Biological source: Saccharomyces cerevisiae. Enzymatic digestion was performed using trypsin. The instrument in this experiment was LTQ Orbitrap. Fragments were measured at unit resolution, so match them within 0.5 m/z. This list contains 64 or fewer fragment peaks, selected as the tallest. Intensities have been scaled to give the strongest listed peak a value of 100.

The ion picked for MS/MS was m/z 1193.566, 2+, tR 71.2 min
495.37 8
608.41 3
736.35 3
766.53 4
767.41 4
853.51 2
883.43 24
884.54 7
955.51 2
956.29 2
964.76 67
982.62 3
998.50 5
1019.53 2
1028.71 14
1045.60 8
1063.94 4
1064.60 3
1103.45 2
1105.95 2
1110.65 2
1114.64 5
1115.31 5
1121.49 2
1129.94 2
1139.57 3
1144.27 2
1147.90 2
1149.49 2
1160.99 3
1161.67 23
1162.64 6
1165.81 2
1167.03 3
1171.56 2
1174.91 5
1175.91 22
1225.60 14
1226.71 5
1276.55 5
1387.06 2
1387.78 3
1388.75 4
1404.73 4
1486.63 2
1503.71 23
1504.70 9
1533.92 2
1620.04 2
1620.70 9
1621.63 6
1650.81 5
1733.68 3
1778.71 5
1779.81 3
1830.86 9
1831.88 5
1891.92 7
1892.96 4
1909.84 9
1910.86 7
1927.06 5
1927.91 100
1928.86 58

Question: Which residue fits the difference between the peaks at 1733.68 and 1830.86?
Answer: The gap amounts to 97.18; the matching residue is proline (P) at residue mass 97.05.

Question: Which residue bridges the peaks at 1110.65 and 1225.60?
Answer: That is a gap of 114.95, so it matches aspartate (D) (residue mass 115.03).

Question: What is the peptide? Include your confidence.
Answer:
1. ASTAKPPISEQDYDFQISC(+57.02)TK: 99%

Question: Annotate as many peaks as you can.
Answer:
* 495.37 = y4
* 608.41 = y5
* 736.35 = y6
* 883.43 = y7
* 998.50 = y8
* 1161.67 = y9
* 1276.55 = y10
* 1404.73 = y11
* 767.41 = y12 2+
* 1620.70 = y13
* 1733.68 = y14
* 1830.86 = y15
* 1927.91 = y16
* 964.76 = y16 2+
* 1028.71 = y17 2+
* 1063.94 = y18 2+
* 1114.64 = y19 2+
* 766.53 = b8
* 853.51 = b9
* 982.62 = b10
* 1110.65 = b11
* 1225.60 = b12
* 1388.75 = b13
* 1503.71 = b14
* 1650.81 = b15
* 1778.71 = b16
* 1891.92 = b17
* 1909.84 = y16-H2O
* 955.51 = y16-H2O 2+
* 1486.63 = b14-NH3
* 884.54 = y7 13C
* 1162.64 = y9 13C
* 1226.71 = b12 13C
* 1504.70 = b14 13C
* 1621.63 = y13 13C
* 1779.81 = b16 13C
* 1831.88 = y15 13C
* 1892.96 = b17 13C
* 1928.86 = y16 13C

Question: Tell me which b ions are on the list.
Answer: b8, b9, b10, b11, b12, b13, b14, b15, b16 and b17.

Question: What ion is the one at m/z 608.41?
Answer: m/z: 608.41 | Ion: y5 | Description: the last 5 residues (ISCTK), charge 1+

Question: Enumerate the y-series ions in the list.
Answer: y4, y5, y6, y7, y8, y9, y10, y11, y12, y13, y14, y15, y16, y17, y18 and y19.